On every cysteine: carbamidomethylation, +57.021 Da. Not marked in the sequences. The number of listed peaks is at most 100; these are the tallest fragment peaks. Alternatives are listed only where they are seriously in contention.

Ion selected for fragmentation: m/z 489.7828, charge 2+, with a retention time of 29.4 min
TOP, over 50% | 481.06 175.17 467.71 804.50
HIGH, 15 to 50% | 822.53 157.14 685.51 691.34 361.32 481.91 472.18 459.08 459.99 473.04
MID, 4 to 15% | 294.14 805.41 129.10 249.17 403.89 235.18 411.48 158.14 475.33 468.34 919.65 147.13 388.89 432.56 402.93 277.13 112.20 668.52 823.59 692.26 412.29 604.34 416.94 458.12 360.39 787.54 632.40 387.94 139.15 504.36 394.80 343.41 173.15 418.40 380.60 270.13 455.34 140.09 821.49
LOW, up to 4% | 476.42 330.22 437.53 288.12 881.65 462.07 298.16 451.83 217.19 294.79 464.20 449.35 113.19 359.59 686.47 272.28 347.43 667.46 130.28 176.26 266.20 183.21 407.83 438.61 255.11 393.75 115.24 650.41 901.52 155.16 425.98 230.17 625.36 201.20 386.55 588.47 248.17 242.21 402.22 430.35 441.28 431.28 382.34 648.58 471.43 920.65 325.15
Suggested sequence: RHPLKGDR
Match confidence: 99%
Next best: nothing close
Monoisotopic mass: 977.5519 Da
Mass error: -0.9 ppm
Share of listed intensity explained: 46%
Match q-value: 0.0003
Neutral mass: 977.551 Da
Order taken from the database: G6-D7
Ion assignments: a1+ at 129.10; y1-H2O+ at 157.14; y1+ at 175.17; a2+ at 266.20; b2-NH3+ at 277.13; b2+ at 294.14; y3-NH3+ at 330.22; y4+ at 475.33; p-H2O++ at 481.06; b4+ at 504.36; y5+ at 588.47; b5+ at 632.40; y6-H2O+ at 667.46; y6+ at 685.51; y6+ iso1 at 686.47; b7-NH3+ at 787.54; b7+ at 804.50; b7+ iso1 at 805.41; y7+ at 822.53; y7+ iso1 at 823.59

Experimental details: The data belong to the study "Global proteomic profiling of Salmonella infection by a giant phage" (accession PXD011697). For digestion, trypsin was used. MS instrument: Orbitrap Fusion Lumos. MS2 resolution: low (0.5 m/z tolerance).